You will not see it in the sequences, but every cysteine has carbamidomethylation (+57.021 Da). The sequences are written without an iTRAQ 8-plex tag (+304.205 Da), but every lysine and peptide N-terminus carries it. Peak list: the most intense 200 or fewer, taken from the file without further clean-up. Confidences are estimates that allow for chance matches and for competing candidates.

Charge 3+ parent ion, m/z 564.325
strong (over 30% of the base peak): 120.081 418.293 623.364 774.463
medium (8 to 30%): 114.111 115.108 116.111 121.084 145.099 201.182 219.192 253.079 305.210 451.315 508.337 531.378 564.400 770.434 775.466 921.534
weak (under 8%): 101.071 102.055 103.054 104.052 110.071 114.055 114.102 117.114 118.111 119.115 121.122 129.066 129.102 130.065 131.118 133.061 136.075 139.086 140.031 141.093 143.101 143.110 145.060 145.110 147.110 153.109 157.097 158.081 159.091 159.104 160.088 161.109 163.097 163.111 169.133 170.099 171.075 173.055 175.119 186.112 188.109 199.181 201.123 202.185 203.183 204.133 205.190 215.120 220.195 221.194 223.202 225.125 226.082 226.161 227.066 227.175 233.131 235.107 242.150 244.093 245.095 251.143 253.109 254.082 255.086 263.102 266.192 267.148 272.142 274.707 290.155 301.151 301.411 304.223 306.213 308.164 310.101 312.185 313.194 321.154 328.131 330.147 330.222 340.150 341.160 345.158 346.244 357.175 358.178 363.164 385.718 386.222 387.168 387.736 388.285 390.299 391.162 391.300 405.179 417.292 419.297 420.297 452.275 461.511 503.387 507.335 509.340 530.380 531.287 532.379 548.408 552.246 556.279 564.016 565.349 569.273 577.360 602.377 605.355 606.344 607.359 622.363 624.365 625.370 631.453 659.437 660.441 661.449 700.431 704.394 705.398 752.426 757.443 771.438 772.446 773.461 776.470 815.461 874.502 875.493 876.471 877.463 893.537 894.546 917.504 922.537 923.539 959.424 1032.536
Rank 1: LLQDFFN[Deamidated]GK 99%
Modified residues: deamidation on N7
Molecular formula: C65[13C]14H123N17[15N]2O21
Cleavages seen: 8 of 8
Observed mass: 1689.953 Da
Peak annotations: b1 = 418.293; b4 = 774.463; y3 = 623.364; y2 = 508.337; reporter = 115.108; reporter = 114.111; b2 = 531.378; reporter = 116.111; b4 M+1 = 775.466; y1 = 451.315; y4 = 770.434; intact tag = 305.210; b5 = 921.534; internal QD = 244.093; y3 M+1 = 624.365; b3 = 659.437; internal LQD = 357.175; internal DF-CO = 235.107; b1 M+1 = 419.297; a5 = 893.537; b5 M+1 = 922.537; b2 M+1 = 532.379; reporter = 118.111; y2 M+1 = 509.340; y3-H2O = 605.355; a1 = 390.299; imm(Q) = 101.071; y4++ = 385.718; y4 M+1 = 771.438; b4 M+2 = 776.470; reporter = 121.122; internal LQ = 242.150; internal DF = 263.102; reporter = 119.115; y4-H2O = 752.426; a2 = 503.387; y3-NH3 = 606.344; y3++ = 312.185; a5 M+1 = 894.546; y3 M+2 = 625.370; b4-NH3 = 757.443; b3 M+1 = 660.441; internal N[Deamidated]G = 173.055; reporter = 117.114; y4++ M+1 = 386.222; reporter = 114.102; b5 M+2 = 923.539; y5 = 917.504; internal LQD M+1 = 358.178; y6 = 1032.536; y1++ = 226.161; y4 M+2 = 772.446; internal N[Deamidated]G-CO = 145.060; internal QD M+1 = 245.095; a3 = 631.453; a1 M+1 = 391.300; intact tag M+1 = 306.213; b3 M+2 = 661.449; internal QDF = 391.162; b1 M+2 = 420.297

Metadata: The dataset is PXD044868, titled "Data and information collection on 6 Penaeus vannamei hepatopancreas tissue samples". Sample species: Penaeus vannamei. Conditions of this sample: material: hepatopancreas; treatment: white spot syndrome virus infection; time: 12 h post infection. Enzymatic digestion was performed using trypsin. What were the spectra measured on? Q Exactive HF.